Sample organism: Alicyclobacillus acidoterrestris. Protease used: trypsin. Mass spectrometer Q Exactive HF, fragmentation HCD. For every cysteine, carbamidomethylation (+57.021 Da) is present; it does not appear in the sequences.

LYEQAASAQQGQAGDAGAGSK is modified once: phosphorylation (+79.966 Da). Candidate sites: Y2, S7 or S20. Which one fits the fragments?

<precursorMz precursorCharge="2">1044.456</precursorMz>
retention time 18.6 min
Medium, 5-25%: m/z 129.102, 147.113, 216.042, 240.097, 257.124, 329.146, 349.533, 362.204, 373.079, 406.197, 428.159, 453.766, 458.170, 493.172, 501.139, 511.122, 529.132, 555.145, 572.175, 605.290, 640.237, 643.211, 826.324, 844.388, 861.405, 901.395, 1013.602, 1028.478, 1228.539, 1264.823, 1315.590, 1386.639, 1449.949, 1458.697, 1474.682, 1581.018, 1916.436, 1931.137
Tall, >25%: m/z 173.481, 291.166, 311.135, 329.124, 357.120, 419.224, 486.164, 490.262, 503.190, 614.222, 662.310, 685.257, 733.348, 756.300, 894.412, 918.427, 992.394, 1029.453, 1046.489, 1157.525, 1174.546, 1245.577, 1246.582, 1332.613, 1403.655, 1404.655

Placement on Y2 fits b2 at 357.120, b3 at 486.164 and y15 at 1332.613; placement on S7 does not. Evidence: b2 at 357.120, y9 at 733.348 and y11 at 918.427. Fits Y2. Does not fit S20. Y2 is the site: LY[+79.9663]EQAASAQQGQAGDAGAGSK.

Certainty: very strong
Identified fragments: 129.102 is y1-H2O, 147.113 is y1, 216.042 is imm(Y(ph)), 257.124 is internal-QQ, 291.166 is y3, 311.135 is internal-EQA-H2O, 329.124 is a2, 329.146 is internal-EQA, 357.120 is b2, 362.204 is y4, 373.079 is internal-Y[+79.9663]E, 419.224 is y5, 458.170 is a3, 486.164 is b3, 490.262 is y6, 501.139 is internal-Y[+79.9663]EQ, 572.175 is internal-Y[+79.9663]EQA, 605.290 is y7, 614.222 is b4, 662.310 is y8, 685.257 is b5, 733.348 is y9, 756.300 is b6, 861.405 is y10, 901.395 is y11-NH3, 918.427 is y11, 1028.478 is y12-H2O, 1029.453 is y12-NH3, 1046.489 is y12, 1157.525 is y13-NH3, 1174.546 is y13, 1245.577 is y14, 1246.582 is y14 isotope, 1315.590 is y15-NH3, 1332.613 is y15, 1403.655 is y16, 1404.655 is y16 isotope, 1474.682 is y17